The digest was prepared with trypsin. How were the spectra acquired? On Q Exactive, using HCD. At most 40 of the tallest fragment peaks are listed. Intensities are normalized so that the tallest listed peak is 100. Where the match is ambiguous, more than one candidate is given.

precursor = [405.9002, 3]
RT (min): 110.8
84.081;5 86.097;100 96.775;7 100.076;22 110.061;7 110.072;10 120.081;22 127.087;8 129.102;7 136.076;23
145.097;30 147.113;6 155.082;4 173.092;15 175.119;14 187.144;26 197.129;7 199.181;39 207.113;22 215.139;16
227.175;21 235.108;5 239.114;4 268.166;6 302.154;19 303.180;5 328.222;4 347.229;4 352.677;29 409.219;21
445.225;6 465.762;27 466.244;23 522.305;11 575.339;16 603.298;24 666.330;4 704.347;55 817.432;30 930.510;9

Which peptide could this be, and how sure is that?
ATLLITHYQR (prob. 95%)

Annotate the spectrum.
86.097 -> imm L/I; 110.072 -> imm H; 136.076 -> imm Y; 145.097 -> a2; 155.082 -> b2-H2O; 173.092 -> b2; 175.119 -> y1; 187.144 -> int(TL-CO); 197.129 -> int(TL-H2O); 199.181 -> int(LL-CO); 215.139 -> int(TL); 227.175 -> int(LL); 239.114 -> int(TH); 268.166 -> b3-H2O; 302.154 -> y4++; 303.180 -> y2; 328.222 -> int(TLL); 352.677 -> y5++; 409.219 -> y6++; 465.762 -> y7++; 466.244 -> y3; 522.305 -> y8++; 603.298 -> y4; 704.347 -> y5; 817.432 -> y6; 930.510 -> y7

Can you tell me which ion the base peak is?
m/z 86.097 corresponds to imm L/I, i.e. the immonium ion of leucine or isoleucine.

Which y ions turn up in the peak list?
y1, y2, y3, y4, y5, y6, y7 and y8.